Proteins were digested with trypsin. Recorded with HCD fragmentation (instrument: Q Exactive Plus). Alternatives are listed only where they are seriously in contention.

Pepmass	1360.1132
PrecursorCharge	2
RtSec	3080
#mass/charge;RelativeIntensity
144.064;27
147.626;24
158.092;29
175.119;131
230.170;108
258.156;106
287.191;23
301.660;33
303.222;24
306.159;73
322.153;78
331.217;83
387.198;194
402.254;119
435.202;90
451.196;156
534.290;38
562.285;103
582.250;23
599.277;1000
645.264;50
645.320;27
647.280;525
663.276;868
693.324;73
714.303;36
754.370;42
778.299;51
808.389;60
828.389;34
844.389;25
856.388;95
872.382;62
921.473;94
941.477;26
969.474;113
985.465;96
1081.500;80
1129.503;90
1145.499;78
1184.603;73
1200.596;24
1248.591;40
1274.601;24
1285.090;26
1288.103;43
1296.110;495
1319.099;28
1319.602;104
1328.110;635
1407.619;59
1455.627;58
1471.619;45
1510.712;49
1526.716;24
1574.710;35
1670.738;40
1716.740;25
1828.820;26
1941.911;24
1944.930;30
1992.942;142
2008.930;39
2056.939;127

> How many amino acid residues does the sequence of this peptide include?
20 amino acid residues.

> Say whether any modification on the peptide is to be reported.
Yes, report a TMT 6/10/11-plex tag on the N-terminus, carbamidomethylation on C3, oxidation on M4, carbamidomethylation on C7 and oxidation on M19.

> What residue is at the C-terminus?
R (arginine).

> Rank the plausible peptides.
{"(tmt)-TAC(cam)M(ox)YIC(cam)PNDLMILDPDEM(ox)R": "95%"}

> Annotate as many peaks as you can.
158.092,y1-17
175.119,y1
230.170,tag ion
258.156,y2-64
303.222,a1
322.153,y2
331.217,b1
387.198,y3-64
402.254,b2
451.196,y3
534.290,a3
562.285,b3
599.277,y5-64
645.264,y5-18
645.320,b4-64
663.276,y5
714.303,y6-64
778.299,y6
808.389,b5-64
844.389,a5
872.382,b5
921.473,b6-64
985.465,b6
1081.500,b7-64
1145.499,b7
1184.603,y10-64
1248.591,y10
1328.110,p-64^2
1407.619,b10-64
1471.619,b10
1510.712,y13-64
1574.710,y13
1670.738,y14-64
1716.740,y14-18
1828.820,b13
1941.911,b14
1992.942,b15-64
2056.939,b15